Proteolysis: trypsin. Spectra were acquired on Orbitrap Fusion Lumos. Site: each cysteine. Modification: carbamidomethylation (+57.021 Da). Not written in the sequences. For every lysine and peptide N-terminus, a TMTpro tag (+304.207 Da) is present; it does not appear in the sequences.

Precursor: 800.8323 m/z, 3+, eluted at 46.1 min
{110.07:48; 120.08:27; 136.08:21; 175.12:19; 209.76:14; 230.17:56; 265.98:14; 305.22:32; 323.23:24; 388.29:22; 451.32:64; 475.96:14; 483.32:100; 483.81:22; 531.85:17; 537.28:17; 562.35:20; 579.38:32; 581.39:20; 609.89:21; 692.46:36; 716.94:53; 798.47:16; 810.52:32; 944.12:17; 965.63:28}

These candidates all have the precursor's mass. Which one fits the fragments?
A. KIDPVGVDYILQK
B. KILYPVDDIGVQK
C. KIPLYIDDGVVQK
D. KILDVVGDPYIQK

Option: A; peptide: KIDPVGVDYILQK. Count of matched b and y ions: 9 for A, 2 for B, 2 for C and 3 for D.

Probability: 0.99
What each peak is: Y immonium at 136.08, cleaved tag at 305.22, y1 at 451.32, b3(2+) at 483.32, b4(2+) at 531.85, y2-NH3 at 562.35, y2 at 579.38, b6(2+) at 609.89, y3 at 692.46, b8(2+) at 716.94, b9(2+) at 798.47, b3 at 965.63